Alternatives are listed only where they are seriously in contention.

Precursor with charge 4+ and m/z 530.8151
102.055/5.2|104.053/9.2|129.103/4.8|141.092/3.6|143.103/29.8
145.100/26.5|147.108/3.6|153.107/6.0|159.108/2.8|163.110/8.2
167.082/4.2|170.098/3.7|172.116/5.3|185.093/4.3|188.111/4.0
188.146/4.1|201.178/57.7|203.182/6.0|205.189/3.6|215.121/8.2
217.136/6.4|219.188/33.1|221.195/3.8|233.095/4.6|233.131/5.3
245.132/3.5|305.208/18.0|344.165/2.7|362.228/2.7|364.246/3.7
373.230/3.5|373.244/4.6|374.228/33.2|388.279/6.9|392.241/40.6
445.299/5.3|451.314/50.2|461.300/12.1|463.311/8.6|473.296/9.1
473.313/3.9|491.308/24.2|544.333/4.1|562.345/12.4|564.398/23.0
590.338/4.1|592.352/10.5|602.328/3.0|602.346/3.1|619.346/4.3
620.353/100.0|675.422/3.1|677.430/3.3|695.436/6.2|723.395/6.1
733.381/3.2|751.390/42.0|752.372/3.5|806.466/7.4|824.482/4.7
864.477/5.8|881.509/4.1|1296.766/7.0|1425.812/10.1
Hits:
* [iTRAQ8plex]-SVEMLK[iTRAQ8plex]EMIK[iTRAQ8plex] | very strong, 99%
Molecular formula: C73[13C]21H166N21[15N]3O25S2
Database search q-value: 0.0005
Source protein: Pyruvate kinase PKM (Pkm, P52480)
Location: 57-66
Organism: Mus musculus
Observed mass: 2119.231 Da
Residues the ladder does not order: none
Assigned peaks:
102.055/5.2 <imm. E>|104.053/9.2 <imm. M>|129.103/4.8 <unknown>|141.092/3.6 <unknown>|143.103/29.8 <unknown>
145.100/26.5 <unknown>|147.108/3.6 <unknown>|153.107/6.0 <unknown>|159.108/2.8 <unknown>|163.110/8.2 <unknown>
167.082/4.2 <unknown>|170.098/3.7 <unknown>|172.116/5.3 <unknown>|185.093/4.3 <unknown>|188.111/4.0 <unknown>
188.146/4.1 <unknown>|201.178/57.7 <unknown>|203.182/6.0 <unknown>|205.189/3.6 <unknown>|215.121/8.2 <unknown>
217.136/6.4 <internal ML-28>|219.188/33.1 <unknown>|221.195/3.8 <unknown>|233.095/4.6 <unknown>|233.131/5.3 <unknown>
245.132/3.5 <internal ML>|305.208/18.0 <cleaved tag>|344.165/2.7 <unknown>|362.228/2.7 <unknown>|364.246/3.7 <a1>
373.230/3.5 <unknown>|373.244/4.6 <unknown>|374.228/33.2 <unknown>|388.279/6.9 <unknown>|392.241/40.6 <b1>
445.299/5.3 <unknown>|451.314/50.2 <y1>|461.300/12.1 <unknown>|463.311/8.6 <a2>|473.296/9.1 <b2-18>
473.313/3.9 <unknown>|491.308/24.2 <b2>|544.333/4.1 <internal K[iTRAQ8plex]E-18>|562.345/12.4 <internal K[iTRAQ8plex]E>|564.398/23.0 <y2>
590.338/4.1 <unknown>|592.352/10.5 <a3>|602.328/3.0 <unknown>|602.346/3.1 <b3-18>|619.346/4.3 <unknown>
620.353/100.0 <b3>|675.422/3.1 <unknown>|677.430/3.3 <y3-18>|695.436/6.2 <y3>|723.395/6.1 <a4>
733.381/3.2 <b4-18>|751.390/42.0 <b4>|752.372/3.5 <unknown>|806.466/7.4 <y4-18>|824.482/4.7 <y4>
864.477/5.8 <b5>|881.509/4.1 <unknown>|1296.766/7.0 <b6>|1425.812/10.1 <b7>

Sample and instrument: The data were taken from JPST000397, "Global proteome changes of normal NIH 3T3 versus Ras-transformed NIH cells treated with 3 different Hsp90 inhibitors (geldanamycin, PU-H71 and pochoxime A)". In terms of species, the sample is from Mus musculus. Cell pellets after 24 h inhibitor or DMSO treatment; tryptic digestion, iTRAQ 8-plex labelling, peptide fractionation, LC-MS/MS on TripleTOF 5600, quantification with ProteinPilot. Protease used: trypsin. The instrument used was TripleTOF 5600.